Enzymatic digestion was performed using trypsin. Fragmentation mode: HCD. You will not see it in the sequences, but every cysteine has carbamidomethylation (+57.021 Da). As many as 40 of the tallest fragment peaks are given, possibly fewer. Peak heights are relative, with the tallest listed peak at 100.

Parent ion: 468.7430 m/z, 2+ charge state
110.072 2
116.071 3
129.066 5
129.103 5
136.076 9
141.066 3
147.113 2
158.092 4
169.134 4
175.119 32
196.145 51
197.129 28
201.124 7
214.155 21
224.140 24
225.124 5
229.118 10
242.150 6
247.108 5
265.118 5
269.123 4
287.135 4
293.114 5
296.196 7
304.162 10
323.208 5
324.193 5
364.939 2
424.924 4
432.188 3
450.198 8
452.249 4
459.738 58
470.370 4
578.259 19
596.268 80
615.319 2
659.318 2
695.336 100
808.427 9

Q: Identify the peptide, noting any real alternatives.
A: QLVEYER - secure, 99%

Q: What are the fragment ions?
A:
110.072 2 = ?
116.071 3 = ?
129.066 5 = ?
129.103 5 = ?
136.076 9 = immonium Y
141.066 3 = ?
147.113 2 = ?
158.092 4 = y1-NH3
169.134 4 = ?
175.119 32 = y1
196.145 51 = ?
197.129 28 = ?
201.124 7 = int. VE-CO
214.155 21 = a2
224.140 24 = b2-H2O
225.124 5 = b2-NH3
229.118 10 = int. VE
242.150 6 = b2
247.108 5 = ?
265.118 5 = int. EY-CO
269.123 4 = ?
287.135 4 = y2-NH3
293.114 5 = int. EY
296.196 7 = ?
304.162 10 = y2
323.208 5 = b3-H2O
324.193 5 = b3-NH3
364.939 2 = ?
424.924 4 = ?
432.188 3 = ?
450.198 8 = y3-NH3
452.249 4 = b4-H2O
459.738 58 = prec-H2O 2+
470.370 4 = ?
578.259 19 = y4-H2O
596.268 80 = y4
615.319 2 = b5-H2O
659.318 2 = ?
695.336 100 = y5
808.427 9 = y6

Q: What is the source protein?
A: T-complex protein 11-like protein 2 (TCP11L2, Q8N4U5), residues 240 to 246.

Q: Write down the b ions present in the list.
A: b2.

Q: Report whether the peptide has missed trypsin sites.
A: Zero missed sites.